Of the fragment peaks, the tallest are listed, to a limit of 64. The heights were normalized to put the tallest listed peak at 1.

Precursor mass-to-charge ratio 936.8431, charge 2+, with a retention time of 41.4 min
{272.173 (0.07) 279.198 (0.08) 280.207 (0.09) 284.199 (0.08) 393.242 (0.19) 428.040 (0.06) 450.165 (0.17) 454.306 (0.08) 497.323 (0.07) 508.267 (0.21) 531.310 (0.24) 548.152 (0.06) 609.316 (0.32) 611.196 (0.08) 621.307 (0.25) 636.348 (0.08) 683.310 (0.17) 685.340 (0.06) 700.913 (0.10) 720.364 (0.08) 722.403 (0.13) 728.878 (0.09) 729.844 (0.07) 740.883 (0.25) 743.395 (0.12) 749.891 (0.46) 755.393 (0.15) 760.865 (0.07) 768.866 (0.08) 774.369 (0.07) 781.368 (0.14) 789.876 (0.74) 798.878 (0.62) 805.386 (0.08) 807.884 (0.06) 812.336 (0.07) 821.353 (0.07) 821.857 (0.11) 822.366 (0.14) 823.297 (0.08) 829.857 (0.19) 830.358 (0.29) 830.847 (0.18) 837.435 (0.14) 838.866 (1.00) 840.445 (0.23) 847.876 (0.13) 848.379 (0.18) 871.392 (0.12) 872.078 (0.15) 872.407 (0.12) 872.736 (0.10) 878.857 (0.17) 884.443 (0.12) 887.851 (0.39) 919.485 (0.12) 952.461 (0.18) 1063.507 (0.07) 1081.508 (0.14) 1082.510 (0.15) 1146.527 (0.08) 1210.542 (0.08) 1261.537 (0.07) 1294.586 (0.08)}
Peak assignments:
279.20,y2
393.24,y3
508.27,y4
609.32,y5
722.40,y6
837.44,y7
887.85,parent-98^2
952.46,y8
1063.51,y9-18
1081.51,y9
1082.51,y9 iso1
1210.54,y10
Proposed peptides:
#1 QAS(ph)DT(ph)EEDDITDNQK(+4) (confidence 99%)
PTMs: phosphorylation on S3, phosphorylation on T5 and a SILAC label on K15
Chemical formula: C66H103[2H]4N19O40P2
Calculated mass: 1871.6649 Da
Mass error: +3.6 ppm
Bond coverage: 9 of 14
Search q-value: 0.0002
Observed mass: 1871.672 Da
Order not shown by the fragments: Q1-T5, Q14-K15

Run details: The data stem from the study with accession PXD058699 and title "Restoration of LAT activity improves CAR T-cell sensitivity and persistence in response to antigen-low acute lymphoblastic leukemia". Material from Homo sapiens was analysed. Experimental condition: strain: Jurkat (CD22BBz CAR clone) co-incubated with NALM6; material: cells; time: 15 min co-incubation; extract: phosphopeptides (TiO2 and Fe-NTA enrichment); fraction: high pH fraction 6. Digested with trypsin. The measurements used Q Exactive HF-X as the mass spectrometer and HCD for fragmentation.